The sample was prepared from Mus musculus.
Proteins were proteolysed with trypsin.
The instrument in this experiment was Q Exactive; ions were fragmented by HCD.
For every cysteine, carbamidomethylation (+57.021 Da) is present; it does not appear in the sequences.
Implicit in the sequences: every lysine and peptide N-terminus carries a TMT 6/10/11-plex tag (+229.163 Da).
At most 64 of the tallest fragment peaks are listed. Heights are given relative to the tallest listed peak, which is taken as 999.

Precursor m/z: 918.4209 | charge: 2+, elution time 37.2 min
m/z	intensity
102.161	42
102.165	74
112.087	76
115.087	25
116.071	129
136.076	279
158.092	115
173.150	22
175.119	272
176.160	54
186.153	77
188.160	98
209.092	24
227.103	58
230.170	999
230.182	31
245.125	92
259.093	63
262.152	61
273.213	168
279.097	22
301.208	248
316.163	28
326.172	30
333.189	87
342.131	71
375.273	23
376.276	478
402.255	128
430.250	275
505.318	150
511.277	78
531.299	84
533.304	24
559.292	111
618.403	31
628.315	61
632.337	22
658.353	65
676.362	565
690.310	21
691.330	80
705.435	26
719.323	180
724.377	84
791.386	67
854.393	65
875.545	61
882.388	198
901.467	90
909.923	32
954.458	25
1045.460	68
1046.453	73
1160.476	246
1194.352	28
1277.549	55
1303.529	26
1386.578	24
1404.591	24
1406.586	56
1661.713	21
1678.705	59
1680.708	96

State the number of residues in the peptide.
13 residues.

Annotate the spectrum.
112.087 [Imm-R-17], 136.076 [Imm-Y], 158.092 [y1-17], 175.119 [y1], 230.170 [tag ion], 245.125 [y2-17], 259.093 [int. EE], 262.152 [y2], 273.213 [a1], 279.097 [int. YD], 301.208 [b1], 316.163 [y3-17], 333.189 [y3], 402.255 [a2], 430.250 [b2], 531.299 [a3], 533.304 [y5], 559.292 [b3], 658.353 [y6-18], 676.362 [y6], 691.330 [a4], 719.323 [b4], 791.386 [y7], 854.393 [a5], 882.388 [b5], 954.458 [y8], 1045.460 [b6], 1160.476 [b7], 1277.549 [y10], 1303.529 [b8], 1386.578 [b9-18], 1404.591 [b9], 1406.586 [y11], 1661.713 [b12]

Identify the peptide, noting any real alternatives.
AEECYYDE[Methyl]TVASR
Est. probability: 0.90
Runners-up: none

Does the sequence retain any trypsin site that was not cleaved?
Zero.

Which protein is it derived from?
Laminin subunit alpha-2 (Lama2, Q60675), residues 346 to 358.

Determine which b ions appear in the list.
b1, b2, b3, b4, b5, b6, b7, b8, b9 and b12.

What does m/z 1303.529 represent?
Peak at m/z 1303.529, assigned b8: the first 8 residues (AEECYYDE), charge 1+.